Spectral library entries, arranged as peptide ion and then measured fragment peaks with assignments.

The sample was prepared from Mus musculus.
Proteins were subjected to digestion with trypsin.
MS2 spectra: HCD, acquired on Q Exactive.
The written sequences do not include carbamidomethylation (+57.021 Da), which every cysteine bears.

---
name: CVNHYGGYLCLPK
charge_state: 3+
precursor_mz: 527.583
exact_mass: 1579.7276
mz_array: [130.086, 130.105, 133.043, 136.076, 141.102, 147.113, 175.119, 185.164, 187.090, 189.087, 193.096, 201.124, 213.087, 215.085, 217.082, 221.091, 224.114, 226.155, 232.111, 235.082, 244.165, 246.127, 252.109, 260.106, 274.122, 278.112, 333.188, 351.178, 357.249, 374.149, 379.173, 415.167, 419.189, 446.272, 447.276, 466.185, 483.213, 493.197, 494.180, 511.208, 517.280, 550.231, 559.359, 560.362, 630.363, 649.296, 674.273, 707.431, 708.432, 714.270, 771.286, 778.343, 788.312, 837.476, 841.395, 850.454, 906.361, 907.474, 923.387, 934.344, 951.374, 1064.469, 1070.537, 1071.525]
intensity_array: [8, 3, 25, 100, 6, 18, 7, 10, 4, 7, 4, 5, 3, 10, 7, 3, 5, 13, 39, 9, 69, 8, 16, 4, 8, 5, 3, 5, 9, 5, 3, 5, 3, 3, 5, 6, 10, 3, 6, 11, 19, 4, 3, 4, 17, 3, 3, 4, 4, 4, 9, 5, 14, 9, 10, 5, 4, 15, 4, 6, 10, 5, 7, 5]
ann: ["y1-NH3+", null, "a1+", "Imm-Y", null, "y1+", null, null, null, null, "internal YG-CO", null, null, null, null, "internal YG", "internal NH-CO", "y2-H2O+", "a2+", null, "y2+", "internal LC-CO", "internal NH", "b2+", "internal LC", "internal YGG", null, "internal VNH", "y3+", "b3+", null, null, null, null, null, null, "a4+", "b4-H2O+", "b4-NH3+", "b4+", "y4+", null, null, null, "y5+", null, "b5+", null, null, "b6-NH3+", "b7-NH3+", null, "b7+", null, null, "y7+", null, "y8+", "a8+", "b8-NH3+", "b8+", "b9+", "y9+", null]
Estimated confidence: high, 99%

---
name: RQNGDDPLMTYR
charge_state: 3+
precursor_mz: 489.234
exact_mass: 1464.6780
mz_array: [130.086, 136.076, 143.117, 147.113, 157.108, 157.133, 158.092, 175.119, 177.102, 183.149, 185.091, 185.127, 196.060, 199.181, 211.143, 218.150, 219.112, 227.175, 237.123, 254.152, 276.134, 285.166, 305.182, 321.154, 325.186, 338.181, 343.208, 343.646, 390.706, 392.172, 399.211, 422.203, 439.230, 456.230, 458.235, 465.208, 468.331, 480.753, 499.274, 552.260, 553.248, 554.236, 570.270, 571.265, 572.259, 588.290, 614.308, 630.282, 636.297, 637.298, 666.344, 668.271, 669.263, 670.277, 683.352, 686.285, 701.323, 749.380, 750.383, 754.344, 780.407, 783.338, 868.428, 896.420]
intensity_array: [6, 12, 4, 9, 4, 3, 5, 24, 4, 14, 4, 3, 4, 12, 5, 4, 3, 6, 4, 3, 4, 6, 9, 8, 4, 7, 3, 4, 5, 3, 5, 4, 33, 5, 4, 4, 8, 3, 3, 8, 9, 7, 96, 39, 7, 4, 8, 10, 5, 8, 4, 9, 8, 3, 28, 100, 9, 6, 16, 4, 15, 17, 4, 11]
ann: [null, "Imm-Y", null, null, "y1-H2O+", null, "y1-NH3+", "y1+", null, "internal PL-CO", null, null, null, null, "internal PL", null, null, null, null, null, null, "b2+", null, "y2-NH3+", null, "y2+", null, "b6++", "y6++", "b7++", "b3+", "y3-NH3+", "y3+", "b4+", null, null, null, null, null, "y4-H2O+", "b5-H2O+", "b5-NH3+", "y4+", null, null, null, null, null, null, null, null, "b6-H2O+", "b6-NH3+", null, "y5+", "b6+", null, null, null, null, "y6+", "b7+", "a8+", "b8+"]
Estimated confidence: high, 99%

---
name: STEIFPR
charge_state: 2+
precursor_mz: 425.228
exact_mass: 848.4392
mz_array: [135.270, 136.075, 143.082, 143.117, 161.092, 171.076, 175.119, 183.102, 189.087, 193.140, 203.103, 215.139, 231.098, 237.123, 239.089, 249.160, 250.163, 251.067, 255.145, 272.127, 272.172, 274.187, 300.119, 318.129, 318.901, 327.230, 402.211, 416.225, 419.240, 450.247, 519.286, 521.284, 532.325, 563.333, 564.329, 603.308, 643.362, 644.356, 661.367, 691.384, 762.425]
intensity_array: [4, 10, 29, 7, 29, 25, 17, 4, 24, 3, 10, 7, 8, 5, 6, 4, 11, 4, 16, 6, 33, 5, 22, 5, 4, 4, 7, 5, 46, 10, 6, 16, 68, 4, 4, 5, 11, 5, 100, 6, 4]
ann: [null, null, null, null, "a2+", "b2-H2O+", "y1+", null, "b2+", null, "internal TE-CO", null, "internal TE", null, null, null, null, null, "y2-NH3+", null, "y2+", null, "b3-H2O+", "b3+", null, null, "y3-NH3+", "parent-H2O++", "y3+", null, null, null, "y4+", null, null, null, "y5-H2O+", null, "y5+", null, null]
Estimated confidence: high, 99%

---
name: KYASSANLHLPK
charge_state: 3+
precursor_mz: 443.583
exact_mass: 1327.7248
mz_array: [130.086, 130.106, 131.081, 136.065, 136.076, 147.113, 149.044, 155.118, 157.133, 159.076, 171.112, 175.119, 183.149, 200.139, 207.112, 209.127, 211.144, 221.084, 223.155, 226.154, 228.097, 235.107, 239.095, 244.165, 247.145, 247.657, 251.150, 272.171, 274.155, 275.138, 292.166, 299.061, 357.249, 364.233, 365.195, 436.230, 450.233, 478.281, 487.251, 494.309, 503.256, 523.264, 537.267, 549.315, 573.269, 607.395, 608.308, 610.296, 636.347, 658.376, 681.336, 705.325, 707.345, 721.437, 722.346, 723.375, 792.471, 794.418, 818.409, 835.427, 844.396, 879.511, 957.481, 966.541]
intensity_array: [24, 7, 9, 5, 96, 37, 5, 5, 6, 10, 5, 6, 6, 5, 54, 5, 7, 25, 18, 20, 9, 24, 40, 100, 22, 6, 48, 6, 5, 7, 6, 5, 27, 16, 11, 5, 5, 14, 6, 16, 11, 6, 11, 7, 5, 9, 9, 9, 12, 5, 7, 9, 5, 17, 8, 22, 12, 9, 8, 15, 5, 10, 5, 20]
ann: ["y1-NH3+", null, "internal AS-CO", null, "Imm-Y", "y1+", null, null, null, "internal AS", null, null, "internal LP-CO", null, "internal YA-CO", null, "internal LP", null, "internal LH-CO", "y2-H2O+", null, "internal YA", null, "y2+", null, "y4++", "internal LH", null, "b2-H2O+", "b2-NH3+", "b2+", null, "y3+", "internal LHL", "internal NLH", "internal ANLH", "b4+", "internal NLHL", null, "y4+", null, null, "b5+", null, null, "y5+", "b6+", null, null, null, null, "b7-NH3+", null, "y6+", "b7+", null, "y7+", null, "b8-NH3+", "b8+", null, "y8+", null, "y9+"]
Estimated confidence: high, 99%

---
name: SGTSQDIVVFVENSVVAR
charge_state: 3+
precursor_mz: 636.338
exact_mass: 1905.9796
mz_array: [136.076, 143.118, 157.134, 159.092, 171.150, 175.120, 185.165, 200.103, 200.140, 201.123, 214.156, 219.150, 228.135, 229.117, 242.151, 246.109, 246.157, 247.144, 301.128, 313.116, 315.130, 328.192, 331.125, 343.162, 345.225, 346.222, 434.220, 444.210, 444.295, 474.285, 531.328, 533.289, 558.215, 558.286, 576.229, 603.330, 628.345, 645.370, 657.352, 670.348, 671.298, 689.304, 690.319, 716.410, 741.382, 756.401, 757.387, 770.372, 774.413, 788.381, 829.496, 856.425, 869.437, 873.483, 887.452, 944.531, 969.497, 1003.531, 1020.553, 1031.558, 1034.528, 1046.456, 1102.591, 1119.619]
intensity_array: [6, 74, 6, 24, 6, 40, 10, 6, 11, 15, 48, 36, 7, 20, 19, 6, 18, 25, 6, 7, 6, 8, 11, 6, 30, 6, 10, 9, 30, 7, 32, 12, 9, 7, 16, 11, 10, 67, 10, 7, 15, 18, 7, 14, 10, 16, 23, 26, 100, 28, 12, 19, 14, 45, 21, 8, 12, 7, 40, 67, 7, 7, 31, 16]
ann: [null, null, null, null, null, "y1+", null, null, null, "internal DI-CO", null, "internal VF-CO", null, "internal DI", null, "b3+", "y2+", "internal VF", null, "internal SQD-H2O", "b4-H2O+", null, "internal SQD", "internal VEN", "y3+", null, null, "internal SQDI", "y4+", null, "y5+", null, "b6-H2O+", null, "b6+", null, "y6-NH3+", "y6+", null, null, "b7-H2O+", null, null, null, null, "y7-H2O+", "y7-NH3+", "b8-H2O+", "y7+", "b8+", null, null, "b9-H2O+", "y8+", "b9+", null, null, "y9-NH3+", "y9+", null, "b10+", null, "y10-NH3+", "y10+"]
Estimated confidence: high, 99%